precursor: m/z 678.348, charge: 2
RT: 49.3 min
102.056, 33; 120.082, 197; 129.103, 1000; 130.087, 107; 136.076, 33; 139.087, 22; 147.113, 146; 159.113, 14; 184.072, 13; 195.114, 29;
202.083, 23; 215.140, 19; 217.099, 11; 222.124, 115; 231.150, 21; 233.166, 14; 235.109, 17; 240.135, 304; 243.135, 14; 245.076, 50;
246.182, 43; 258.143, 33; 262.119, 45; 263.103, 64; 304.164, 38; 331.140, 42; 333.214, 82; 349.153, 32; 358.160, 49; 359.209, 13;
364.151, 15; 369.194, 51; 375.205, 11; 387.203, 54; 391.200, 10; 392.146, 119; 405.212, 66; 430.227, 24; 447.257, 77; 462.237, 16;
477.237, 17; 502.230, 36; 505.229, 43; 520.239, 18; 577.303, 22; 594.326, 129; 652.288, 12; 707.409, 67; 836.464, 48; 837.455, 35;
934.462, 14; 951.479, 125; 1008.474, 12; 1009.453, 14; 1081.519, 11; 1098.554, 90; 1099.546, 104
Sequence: EKFDEIFNSVK
Reliability: 99%
Next best: n/a
Formula: C62H94N14O20 | Monoisotopic mass: 1354.6769 Da | Matched intensity: 85% | Backbone bonds with an ion: 9 of 10 | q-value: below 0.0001 | Protein: Pyruvate, phosphate dikinase (ppdK, A0A0B7GVS2) | Order not shown by the fragments: E1-K2
Explained peaks:
102.056, 33 "a(1)"; 120.082, 197 "imm(F)"; 129.103, 1000 "y(1)-H2O"; 130.087, 107 "y(1)-NH3"; 136.076, 33 "n/a"; 139.087, 22 "n/a"; 147.113, 146 "y(1)"; 159.113, 14 "n/a"; 184.072, 13 "internal NS-H2O"; 195.114, 29 "n/a";
202.083, 23 "internal NS"; 215.140, 19 "internal EI-CO"; 217.099, 11 "n/a"; 222.124, 115 "n/a"; 231.150, 21 "n/a"; 233.166, 14 "n/a"; 235.109, 17 "internal FD-CO"; 240.135, 304 "b(2)-H2O"; 243.135, 14 "internal EI"; 245.076, 50 "internal DE";
246.182, 43 "y(2)"; 258.143, 33 "b(2)"; 262.119, 45 "internal FN"; 263.103, 64 "internal FD"; 304.164, 38 "n/a"; 331.140, 42 "internal FNS-H2O"; 333.214, 82 "y(3)"; 349.153, 32 "internal FNS"; 358.160, 49 "internal DEI"; 359.209, 13 "n/a";
364.151, 15 "n/a"; 369.194, 51 "n/a"; 375.205, 11 "internal IFN"; 387.203, 54 "b(3)-H2O"; 391.200, 10 "internal KFD"; 392.146, 119 "internal FDE"; 405.212, 66 "b(3)"; 430.227, 24 "y(4)-NH3"; 447.257, 77 "y(4)"; 462.237, 16 "internal IFNS";
477.237, 17 "n/a"; 502.230, 36 "b(4)-H2O"; 505.229, 43 "internal FDEI"; 520.239, 18 "b(4)"; 577.303, 22 "y(5)-NH3"; 594.326, 129 "y(5)"; 652.288, 12 "n/a"; 707.409, 67 "y(6)"; 836.464, 48 "y(7)"; 837.455, 35 "n/a";
934.462, 14 "y(8)-NH3"; 951.479, 125 "y(8)"; 1008.474, 12 "n/a"; 1009.453, 14 "n/a"; 1081.519, 11 "y(9)-NH3"; 1098.554, 90 "y(9)"; 1099.546, 104 "n/a"

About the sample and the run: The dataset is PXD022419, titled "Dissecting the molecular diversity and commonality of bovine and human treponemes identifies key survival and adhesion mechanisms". The sample: material: cell pellet. Enzyme used for proteolysis: trypsin. Instrument for these spectra: Q Exactive.